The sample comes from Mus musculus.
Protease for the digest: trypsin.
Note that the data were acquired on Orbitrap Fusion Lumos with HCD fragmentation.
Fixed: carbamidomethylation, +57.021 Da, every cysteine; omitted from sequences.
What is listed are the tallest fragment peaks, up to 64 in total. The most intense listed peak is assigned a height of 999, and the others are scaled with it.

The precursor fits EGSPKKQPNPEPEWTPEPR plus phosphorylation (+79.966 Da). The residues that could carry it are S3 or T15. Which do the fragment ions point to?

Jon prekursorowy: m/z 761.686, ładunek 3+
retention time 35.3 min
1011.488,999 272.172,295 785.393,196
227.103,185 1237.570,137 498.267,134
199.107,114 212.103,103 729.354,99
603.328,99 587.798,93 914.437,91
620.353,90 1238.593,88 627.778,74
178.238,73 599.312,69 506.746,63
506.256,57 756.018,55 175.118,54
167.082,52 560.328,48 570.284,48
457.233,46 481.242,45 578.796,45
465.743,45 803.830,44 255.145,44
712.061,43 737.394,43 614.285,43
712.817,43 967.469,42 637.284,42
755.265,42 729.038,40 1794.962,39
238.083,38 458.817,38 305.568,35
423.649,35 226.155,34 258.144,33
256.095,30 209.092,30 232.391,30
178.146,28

The modification resides on S3; written in full, EGS[Phospho]PKKQPNPEPEWTPEPR. y_6 at 785.393, y_8 at 1011.488 and y_10 at 1237.570: consistent with S3, not with T15.

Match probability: 99%
Peak labels:
* 175.12 = y_1
* 199.11 = int TP
* 209.09 = int PE-H2O
* 212.10 = int PN
* 226.16 = int PK
* 227.10 = int PE
* 255.15 = y_2-NH3
* 256.10 = b_3-H3PO4
* 272.17 = y_2
* 481.24 = b_5-H3PO4
* 498.27 = y_4
* 587.80 = b_11-H3PO4 2+
* 599.31 = y_5
* 627.78 = b_11-H2O 2+
* 737.39 = b_7-H3PO4
* 756.02 = precursor-NH3 3+
* 785.39 = y_6
* 914.44 = y_7
* 1011.49 = y_8
* 1237.57 = y_10